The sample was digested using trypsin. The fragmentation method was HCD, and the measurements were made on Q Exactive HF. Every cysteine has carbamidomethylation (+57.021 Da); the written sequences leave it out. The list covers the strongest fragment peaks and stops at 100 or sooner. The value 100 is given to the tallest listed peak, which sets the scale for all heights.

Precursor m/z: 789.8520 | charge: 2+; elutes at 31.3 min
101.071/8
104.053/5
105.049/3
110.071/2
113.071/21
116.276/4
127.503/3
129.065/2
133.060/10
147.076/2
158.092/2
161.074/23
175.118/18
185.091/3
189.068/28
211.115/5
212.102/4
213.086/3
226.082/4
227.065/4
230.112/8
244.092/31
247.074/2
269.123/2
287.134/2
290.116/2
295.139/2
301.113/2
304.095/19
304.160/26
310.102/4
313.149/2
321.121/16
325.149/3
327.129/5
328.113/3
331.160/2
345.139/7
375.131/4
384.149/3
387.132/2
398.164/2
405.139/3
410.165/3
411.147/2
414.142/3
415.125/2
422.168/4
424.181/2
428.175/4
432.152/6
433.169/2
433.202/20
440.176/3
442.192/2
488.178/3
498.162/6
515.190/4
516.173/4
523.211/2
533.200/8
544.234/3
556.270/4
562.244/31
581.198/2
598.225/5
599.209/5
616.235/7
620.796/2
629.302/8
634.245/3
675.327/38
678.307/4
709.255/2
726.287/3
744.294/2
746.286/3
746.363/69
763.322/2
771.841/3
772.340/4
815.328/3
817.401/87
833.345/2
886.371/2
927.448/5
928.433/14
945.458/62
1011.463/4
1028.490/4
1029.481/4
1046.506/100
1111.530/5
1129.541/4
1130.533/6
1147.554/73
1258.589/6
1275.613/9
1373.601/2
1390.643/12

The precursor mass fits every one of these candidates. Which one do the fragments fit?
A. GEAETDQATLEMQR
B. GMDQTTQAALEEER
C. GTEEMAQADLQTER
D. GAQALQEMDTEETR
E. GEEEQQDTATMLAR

Candidate B, GMDQTTQAALEEER.

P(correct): 99%
What each peak is: y1 (175.118); y2 (304.160); y3 (433.202); y4 (562.244); y5 (675.327); y6 (746.363); y7 (817.401); y8 (945.458); y9 (1046.506); y10 (1147.554); y11 (1275.613); y12 (1390.643); b2 (189.068); b3 (304.095); b4 (432.152); b5 (533.200); b6 (634.245); b8 (833.345); y1-NH3 (158.092); y2-NH3 (287.134); y4-H2O (544.234); y8-H2O (927.448); y8-NH3 (928.433); y9-H2O (1028.490); y9-NH3 (1029.481); y10-H2O (1129.541); y10-NH3 (1130.533); y11-NH3 (1258.589); y11-H2O^2 (629.302); y12-NH3 (1373.601); b4-H2O (414.142); b4-NH3 (415.125); b5-H2O (515.190); b5-NH3 (516.173); b6-H2O (616.235); b7-H2O (744.294); b8-H2O (815.328); b9-H2O (886.371); a2 (161.074); internal QT-H2O (212.102); internal QT (230.112); internal DQ (244.092); internal MD (247.074); internal QTT-H2O (313.149); internal DQT-H2O (327.129); internal QTT (331.160); internal DQT (345.139); internal MDQ (375.131); immonium Q (101.071); immonium M (104.053)